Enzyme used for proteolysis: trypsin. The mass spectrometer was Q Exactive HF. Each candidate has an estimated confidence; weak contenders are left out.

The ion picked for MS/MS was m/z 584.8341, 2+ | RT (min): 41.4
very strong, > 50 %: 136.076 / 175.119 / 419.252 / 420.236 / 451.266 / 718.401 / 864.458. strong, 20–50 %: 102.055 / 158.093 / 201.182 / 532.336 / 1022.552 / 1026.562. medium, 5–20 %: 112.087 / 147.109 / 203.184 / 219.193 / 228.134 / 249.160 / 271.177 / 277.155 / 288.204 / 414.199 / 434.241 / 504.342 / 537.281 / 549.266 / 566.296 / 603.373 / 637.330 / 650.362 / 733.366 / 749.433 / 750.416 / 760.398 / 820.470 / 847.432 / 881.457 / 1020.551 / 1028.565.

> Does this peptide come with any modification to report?
Yes, it carries an iTRAQ 8-plex tag on the N-terminus.

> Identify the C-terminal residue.
Arginine (R).

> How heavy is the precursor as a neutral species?
(m/z − 1.00728) × 2 = 1167.654 Da.

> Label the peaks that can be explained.
175.12 y1 +R; 288.20 y2 +L; 451.27 y3 +Y; 566.30 y4 +D; 637.33 y5 +A; 750.42 y6 +L; 419.25 b1 +(itraq8)-N; 532.34 b2 +L; 603.37 b3 +A; 718.40 b4 +D; 881.46 b5 +Y; 158.09 y1-17; 271.18 y2-17; 434.24 y3-17; 549.27 y4-17; 864.46 b5-17; 504.34 a2; 249.16 internal-YL-28; 277.16 internal-YL; 112.09 imm(R-17); 136.08 imm(Y)

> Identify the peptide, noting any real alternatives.
(itraq8)-NLADYLR
Est. probability: 0.99